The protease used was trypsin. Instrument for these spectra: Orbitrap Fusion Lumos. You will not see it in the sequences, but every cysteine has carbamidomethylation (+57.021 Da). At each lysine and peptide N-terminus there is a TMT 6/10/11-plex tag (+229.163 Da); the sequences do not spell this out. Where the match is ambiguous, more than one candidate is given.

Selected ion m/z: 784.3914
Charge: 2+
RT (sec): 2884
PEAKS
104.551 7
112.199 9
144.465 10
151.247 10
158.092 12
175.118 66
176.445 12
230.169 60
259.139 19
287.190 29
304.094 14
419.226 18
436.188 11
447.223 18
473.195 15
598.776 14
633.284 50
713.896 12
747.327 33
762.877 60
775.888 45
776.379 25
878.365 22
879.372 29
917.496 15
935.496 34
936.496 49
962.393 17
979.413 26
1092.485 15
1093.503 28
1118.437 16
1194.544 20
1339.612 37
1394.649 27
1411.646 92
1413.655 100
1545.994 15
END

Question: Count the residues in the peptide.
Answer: A total of 12 residues.

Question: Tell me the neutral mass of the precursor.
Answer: Take the m/z, subtract 1.00728, multiply what remains by 2, and you get 1566.768 Da.

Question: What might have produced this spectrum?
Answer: GCADNMTLTVTR [99%]

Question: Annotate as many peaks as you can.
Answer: {"y(1)-NH3": 158.092, "y(1)": 175.118, "cleaved tag": 230.169, "y(2)-NH3": 259.139, "b(1)": 287.190, "a(2)": 419.226, "b(2)": 447.223, "b(4)": 633.284, "b(5)": 747.327, "b(6)": 878.365, "y(8)": 935.496, "b(7)-NH3": 962.393, "b(7)": 979.413, "b(8)": 1092.485}

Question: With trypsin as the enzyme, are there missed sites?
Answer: The peptide contains none.